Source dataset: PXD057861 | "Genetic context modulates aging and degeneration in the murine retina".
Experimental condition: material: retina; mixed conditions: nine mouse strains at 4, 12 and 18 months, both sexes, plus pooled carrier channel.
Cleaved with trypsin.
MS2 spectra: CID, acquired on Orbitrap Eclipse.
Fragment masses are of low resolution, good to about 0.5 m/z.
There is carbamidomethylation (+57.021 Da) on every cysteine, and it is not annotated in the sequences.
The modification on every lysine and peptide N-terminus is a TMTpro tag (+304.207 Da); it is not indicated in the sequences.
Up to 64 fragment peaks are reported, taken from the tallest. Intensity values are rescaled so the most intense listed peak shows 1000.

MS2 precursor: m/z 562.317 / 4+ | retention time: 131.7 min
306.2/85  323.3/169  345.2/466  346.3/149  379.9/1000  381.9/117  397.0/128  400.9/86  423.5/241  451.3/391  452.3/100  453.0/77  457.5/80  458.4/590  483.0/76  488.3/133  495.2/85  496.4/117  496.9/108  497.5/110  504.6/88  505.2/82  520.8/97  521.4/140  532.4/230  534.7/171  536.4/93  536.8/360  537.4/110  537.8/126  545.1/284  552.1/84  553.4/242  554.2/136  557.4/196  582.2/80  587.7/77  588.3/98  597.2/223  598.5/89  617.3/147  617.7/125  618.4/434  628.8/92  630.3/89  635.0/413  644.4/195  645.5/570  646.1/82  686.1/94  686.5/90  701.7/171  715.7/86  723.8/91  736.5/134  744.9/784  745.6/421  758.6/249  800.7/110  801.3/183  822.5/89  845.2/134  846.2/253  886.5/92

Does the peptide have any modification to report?
None to report.

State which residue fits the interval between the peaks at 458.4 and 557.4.
The step is 99.0; valine (V) has residue mass 99.1 and matches it.

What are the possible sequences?
1) LNIISNLDCVNEVIGIR | 99%

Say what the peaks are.
y13 2+ (744.9), y4 (458.4), b3 (645.5), y3 (345.2), b4 (758.6), b2 (532.4), y5 (557.4), y11 2+ (644.4), y6 (686.5), y10 2+ (587.7)

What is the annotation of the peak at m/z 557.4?
Identity of m/z 557.4: y5 - the last 5 residues (VIGIR), charge 1+.

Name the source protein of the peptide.
Serine/threonine-protein phosphatase 2A 65 kDa regulatory subunit A alpha isoform (Ppp2r1a, Q76MZ3), residues 382 to 398; number of other genes with the same peptide: 1.

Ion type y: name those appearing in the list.
y3, y4, y5, y6, y10, y11 and y13.

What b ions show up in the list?
b2, b3 and b4.